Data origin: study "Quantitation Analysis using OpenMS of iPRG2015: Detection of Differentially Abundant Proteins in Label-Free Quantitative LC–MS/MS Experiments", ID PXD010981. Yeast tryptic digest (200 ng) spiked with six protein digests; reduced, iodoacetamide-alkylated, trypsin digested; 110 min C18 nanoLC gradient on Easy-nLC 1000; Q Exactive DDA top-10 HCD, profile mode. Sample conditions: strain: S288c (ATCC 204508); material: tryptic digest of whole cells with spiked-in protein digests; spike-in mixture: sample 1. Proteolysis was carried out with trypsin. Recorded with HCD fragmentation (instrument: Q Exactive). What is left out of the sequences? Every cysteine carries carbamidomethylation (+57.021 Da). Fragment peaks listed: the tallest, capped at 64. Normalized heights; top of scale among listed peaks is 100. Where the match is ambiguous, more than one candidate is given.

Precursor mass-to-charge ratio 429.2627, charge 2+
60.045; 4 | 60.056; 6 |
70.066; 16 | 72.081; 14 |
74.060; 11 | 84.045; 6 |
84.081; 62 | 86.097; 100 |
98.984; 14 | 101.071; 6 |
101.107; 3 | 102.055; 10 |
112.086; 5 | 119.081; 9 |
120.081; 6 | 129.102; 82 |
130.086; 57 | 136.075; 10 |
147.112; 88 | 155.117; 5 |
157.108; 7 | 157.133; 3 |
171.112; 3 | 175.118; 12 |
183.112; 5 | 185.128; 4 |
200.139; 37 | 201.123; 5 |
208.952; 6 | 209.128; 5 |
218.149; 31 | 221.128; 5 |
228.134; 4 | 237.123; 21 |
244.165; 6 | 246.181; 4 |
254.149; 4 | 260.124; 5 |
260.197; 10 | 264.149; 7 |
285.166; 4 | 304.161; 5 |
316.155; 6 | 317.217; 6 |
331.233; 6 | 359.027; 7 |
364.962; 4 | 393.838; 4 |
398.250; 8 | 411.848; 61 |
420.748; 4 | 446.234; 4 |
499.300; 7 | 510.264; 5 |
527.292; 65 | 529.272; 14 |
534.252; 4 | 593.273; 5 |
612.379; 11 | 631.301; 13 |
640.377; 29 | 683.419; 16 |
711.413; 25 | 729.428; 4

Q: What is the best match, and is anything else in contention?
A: RQIEIAK, 99%

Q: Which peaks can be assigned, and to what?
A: 86.10 is Imm-L/I; 147.11 is y1; 129.10 is y1-18; 527.29 is b4; 84.08 is Imm-K-17; 130.09 is y1-17; 200.14 is y2-18; 218.15 is y2; 640.38 is b5; 711.41 is b6; 683.42 is a6; 612.38 is a5; 102.06 is Imm-E; 398.25 is b3; 264.15 is b4^2; 499.30 is a4; 84.05 is Imm-E-18; 101.07 is Imm-Q; 331.23 is y3; 510.26 is b4-17; 112.09 is Imm-R-17; 201.12 is y2-17; 420.75 is precursor-17^2; 185.13 is int IA; 285.17 is b2; 101.11 is Imm-K; 157.13 is int IA-28